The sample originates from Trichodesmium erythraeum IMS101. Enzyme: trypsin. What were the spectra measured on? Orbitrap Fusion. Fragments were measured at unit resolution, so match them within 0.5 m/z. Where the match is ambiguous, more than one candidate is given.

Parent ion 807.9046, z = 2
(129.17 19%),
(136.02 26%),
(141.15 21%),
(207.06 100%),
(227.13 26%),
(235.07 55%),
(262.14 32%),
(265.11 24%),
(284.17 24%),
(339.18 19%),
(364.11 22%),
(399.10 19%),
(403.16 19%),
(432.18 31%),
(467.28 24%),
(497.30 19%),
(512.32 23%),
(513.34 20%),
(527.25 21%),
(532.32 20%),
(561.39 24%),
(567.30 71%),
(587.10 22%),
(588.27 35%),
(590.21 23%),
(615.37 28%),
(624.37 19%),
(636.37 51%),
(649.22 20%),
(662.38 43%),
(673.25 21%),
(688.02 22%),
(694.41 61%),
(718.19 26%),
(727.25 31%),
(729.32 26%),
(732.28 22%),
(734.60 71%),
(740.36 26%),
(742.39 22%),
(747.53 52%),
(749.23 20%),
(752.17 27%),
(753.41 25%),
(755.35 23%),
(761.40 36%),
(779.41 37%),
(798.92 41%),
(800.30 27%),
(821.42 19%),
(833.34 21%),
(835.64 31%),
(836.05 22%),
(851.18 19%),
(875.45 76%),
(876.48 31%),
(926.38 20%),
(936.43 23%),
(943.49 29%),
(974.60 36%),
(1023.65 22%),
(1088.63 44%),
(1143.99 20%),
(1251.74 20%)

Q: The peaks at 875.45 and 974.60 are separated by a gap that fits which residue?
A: The spacing of 99.15 matches valine (V), whose residue mass is 99.07.

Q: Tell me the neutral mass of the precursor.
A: 1613.795 Da, obtained as 2 × (m/z − 1.00728).

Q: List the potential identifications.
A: SFEYNVNVTSEVVK
Chance of being right: 0.99

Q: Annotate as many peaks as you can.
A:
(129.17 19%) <y1-H2O>,
(136.02 26%) <Imm-Y>,
(141.15 21%) <none>,
(207.06 100%) <a2>,
(227.13 26%) <none>,
(235.07 55%) <b2>,
(262.14 32%) <none>,
(265.11 24%) <none>,
(284.17 24%) <none>,
(339.18 19%) <none>,
(364.11 22%) <b3>,
(399.10 19%) <none>,
(403.16 19%) <none>,
(432.18 31%) <none>,
(467.28 24%) <none>,
(497.30 19%) <none>,
(512.32 23%) <none>,
(513.34 20%) <none>,
(527.25 21%) <b4>,
(532.32 20%) <none>,
(561.39 24%) <y5>,
(567.30 71%) <none>,
(587.10 22%) <none>,
(588.27 35%) <none>,
(590.21 23%) <none>,
(615.37 28%) <none>,
(624.37 19%) <b5-NH3>,
(636.37 51%) <none>,
(649.22 20%) <none>,
(662.38 43%) <y6>,
(673.25 21%) <none>,
(688.02 22%) <none>,
(694.41 61%) <none>,
(718.19 26%) <none>,
(727.25 31%) <none>,
(729.32 26%) <none>,
(732.28 22%) <none>,
(734.60 71%) <none>,
(740.36 26%) <b6>,
(742.39 22%) <none>,
(747.53 52%) <none>,
(749.23 20%) <none>,
(752.17 27%) <none>,
(753.41 25%) <none>,
(755.35 23%) <none>,
(761.40 36%) <y7>,
(779.41 37%) <none>,
(798.92 41%) <precursor-H2O²⁺>,
(800.30 27%) <none>,
(821.42 19%) <none>,
(833.34 21%) <none>,
(835.64 31%) <none>,
(836.05 22%) <none>,
(851.18 19%) <none>,
(875.45 76%) <y8>,
(876.48 31%) <y8 M+1>,
(926.38 20%) <none>,
(936.43 23%) <b8-NH3>,
(943.49 29%) <none>,
(974.60 36%) <y9>,
(1023.65 22%) <none>,
(1088.63 44%) <y10>,
(1143.99 20%) <none>,
(1251.74 20%) <y11>